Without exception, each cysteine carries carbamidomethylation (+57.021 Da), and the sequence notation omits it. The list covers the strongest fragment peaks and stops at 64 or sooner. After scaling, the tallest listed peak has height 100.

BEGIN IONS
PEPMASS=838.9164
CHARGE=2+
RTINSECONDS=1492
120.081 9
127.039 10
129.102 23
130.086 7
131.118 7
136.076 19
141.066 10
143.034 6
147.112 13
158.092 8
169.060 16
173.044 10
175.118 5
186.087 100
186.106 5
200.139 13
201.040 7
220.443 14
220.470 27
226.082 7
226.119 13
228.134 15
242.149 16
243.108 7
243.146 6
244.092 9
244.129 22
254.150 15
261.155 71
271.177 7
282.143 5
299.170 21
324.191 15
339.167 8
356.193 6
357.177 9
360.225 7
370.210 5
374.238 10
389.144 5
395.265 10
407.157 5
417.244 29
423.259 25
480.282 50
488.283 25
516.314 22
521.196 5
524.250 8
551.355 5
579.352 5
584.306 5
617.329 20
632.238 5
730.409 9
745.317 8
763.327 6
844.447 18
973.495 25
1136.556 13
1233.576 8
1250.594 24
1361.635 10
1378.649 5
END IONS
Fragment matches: 147.112 [y1] | 261.155 [y2] | 374.238 [y3] | 488.283 [y4] | 617.329 [y5] | 730.409 [y6] | 844.447 [y7] | 973.495 [y8] | 1136.556 [y9] | 1250.594 [y10] | 1378.649 [y11] | 186.087 [b2] | 299.170 [b3] | 129.102 [y1-H2O] | 130.086 [y1-NH3] | 243.146 [y2-H2O] | 244.129 [y2-NH3] | 1233.576 [y10-NH3] | 1361.635 [y11-NH3] | 169.060 [b2-NH3] | 282.143 [b3-NH3] | 524.250 [b5-NH3] | 158.092 [a2] | 271.177 [a3] | 200.139 [internal NI-CO] | 226.082 [internal EN-H2O] | 228.134 [internal NI] | 242.149 [internal IQ] | 243.108 [internal QN] | 244.092 [internal EN] | 339.167 [internal ENI-H2O] | 356.193 [internal NIQ] | 357.177 [internal ENI] | 389.144 [internal NYE-H2O] | 407.157 [internal NYE] | 521.196 [internal NYEN] | 136.076 [Imm-Y]
Possible peptides:
1) ANIQNYENIENINK (prob. 0.99)
Modified residues: none
Molecular formula: C71H113N21O26
Calculated monoisotopic mass: 1675.8166 Da
Precursor mass error: +1.0 ppm
Backbone bonds with an ion: 12 of 13
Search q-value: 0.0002
Source protein: Zinc finger protein, putative (PF3D7_1008100, Q8IJW2)
Protein's organism: Plasmodium falciparum
Precursor neutral mass: 1675.818 Da
Residues the ladder does not order: A1-N2

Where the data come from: Derived from Plasmodium falciparum 3D7. Conditions of this sample: treatment: Myc-Trap immunoprecipitation; extract: anti-Myc immunoprecipitate eluate. Protein cleavage by trypsin. Instrument: Q Exactive HF; fragmentation: HCD.